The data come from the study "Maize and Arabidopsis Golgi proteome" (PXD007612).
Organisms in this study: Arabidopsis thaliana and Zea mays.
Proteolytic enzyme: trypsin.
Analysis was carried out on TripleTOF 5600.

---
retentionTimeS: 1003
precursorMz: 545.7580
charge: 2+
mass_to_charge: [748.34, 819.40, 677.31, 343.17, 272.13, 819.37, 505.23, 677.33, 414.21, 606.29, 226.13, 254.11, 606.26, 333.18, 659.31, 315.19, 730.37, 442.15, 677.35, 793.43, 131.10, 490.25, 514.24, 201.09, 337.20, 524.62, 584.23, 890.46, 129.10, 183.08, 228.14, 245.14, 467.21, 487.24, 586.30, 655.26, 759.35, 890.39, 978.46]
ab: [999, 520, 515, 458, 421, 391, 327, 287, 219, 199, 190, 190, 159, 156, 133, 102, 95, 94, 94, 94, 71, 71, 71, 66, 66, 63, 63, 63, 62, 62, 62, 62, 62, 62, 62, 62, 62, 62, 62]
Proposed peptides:
* [Acetyl]-ASAAAATGDGEK 0.99
Modifications: acetylation on the N-terminus
Theoretical neutral mass: 1089.4938 Da
Share of listed intensity explained: 63%
Bonds covered: 7 of 11
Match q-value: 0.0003
Observed mass: 1089.501 Da
Labelled peaks: y1-H2O+ 129.10; b2-H2O+ 183.08; b2+ 201.09; b3-H2O+ 254.11; b3+ 272.13; y3+ 333.18; b4+ 343.17; b5+ 414.21; b6-H2O+ 467.21; y5+ 505.23; b7+ 586.30; y6+ 606.26; y7-H2O+ 659.31; y7+ 677.31; y8+ 748.34; y9+ 819.37; y10+ 890.39